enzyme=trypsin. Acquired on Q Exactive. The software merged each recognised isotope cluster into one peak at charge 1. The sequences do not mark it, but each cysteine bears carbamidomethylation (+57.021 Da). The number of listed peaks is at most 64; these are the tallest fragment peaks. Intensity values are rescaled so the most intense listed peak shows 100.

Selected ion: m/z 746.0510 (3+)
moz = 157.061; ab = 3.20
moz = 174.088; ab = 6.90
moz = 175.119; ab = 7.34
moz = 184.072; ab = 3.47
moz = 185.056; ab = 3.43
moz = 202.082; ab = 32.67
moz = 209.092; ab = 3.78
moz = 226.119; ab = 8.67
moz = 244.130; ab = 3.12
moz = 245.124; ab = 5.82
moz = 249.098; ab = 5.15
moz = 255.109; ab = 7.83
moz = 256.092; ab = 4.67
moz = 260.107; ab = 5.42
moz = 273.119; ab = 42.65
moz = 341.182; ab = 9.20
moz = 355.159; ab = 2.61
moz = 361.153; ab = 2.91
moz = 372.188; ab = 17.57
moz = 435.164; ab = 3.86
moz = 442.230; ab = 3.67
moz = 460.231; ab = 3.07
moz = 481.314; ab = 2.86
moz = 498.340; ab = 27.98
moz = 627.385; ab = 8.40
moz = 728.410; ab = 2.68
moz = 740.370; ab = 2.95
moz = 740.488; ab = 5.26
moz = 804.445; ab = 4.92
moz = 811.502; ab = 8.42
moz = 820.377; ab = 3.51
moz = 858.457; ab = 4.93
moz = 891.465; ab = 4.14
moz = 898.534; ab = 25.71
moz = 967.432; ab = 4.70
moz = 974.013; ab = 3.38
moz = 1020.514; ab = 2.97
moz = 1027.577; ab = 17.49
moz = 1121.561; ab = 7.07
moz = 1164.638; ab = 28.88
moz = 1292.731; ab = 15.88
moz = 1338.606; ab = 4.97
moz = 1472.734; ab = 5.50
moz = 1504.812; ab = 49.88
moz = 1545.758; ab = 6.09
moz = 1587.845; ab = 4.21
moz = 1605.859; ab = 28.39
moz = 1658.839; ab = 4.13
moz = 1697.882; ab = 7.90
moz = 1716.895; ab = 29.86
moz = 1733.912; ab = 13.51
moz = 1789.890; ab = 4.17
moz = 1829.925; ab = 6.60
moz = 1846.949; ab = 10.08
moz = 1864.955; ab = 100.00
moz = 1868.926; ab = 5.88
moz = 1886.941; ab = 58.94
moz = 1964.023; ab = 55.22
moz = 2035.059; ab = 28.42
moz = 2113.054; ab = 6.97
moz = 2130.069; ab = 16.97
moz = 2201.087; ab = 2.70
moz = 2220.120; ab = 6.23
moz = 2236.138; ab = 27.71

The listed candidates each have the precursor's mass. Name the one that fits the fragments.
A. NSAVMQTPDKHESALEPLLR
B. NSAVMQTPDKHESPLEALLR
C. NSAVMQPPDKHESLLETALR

It is A, NSAVMQTPDKHESALEPLLR.

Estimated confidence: high
Fragment annotation:
a2	174.088
y1	175.119
b2-H2O	184.072
b2-NH3	185.056
b2	202.082
internal DK	244.130
a3	245.124
b3-H2O	255.109
b3-NH3	256.092
internal MQ	260.107
b3	273.119
internal PDK	341.182
b4-NH3	355.159
internal MQT	361.153
b4	372.188
internal TPDK	442.230
y4-NH3	481.314
y4	498.340
y5	627.385
parent-NH3+++	740.370
y7	811.502
y15-H2O++	858.457
y8	898.534
y9	1027.577
y10	1164.638
y11	1292.731
b12	1338.606
y13	1504.812
y14-H2O	1587.845
y14	1605.859
y15-NH3	1716.895
y15	1733.912
y16-H2O	1846.949
y16	1864.955
y17	1964.023
y18	2035.059
parent	2236.138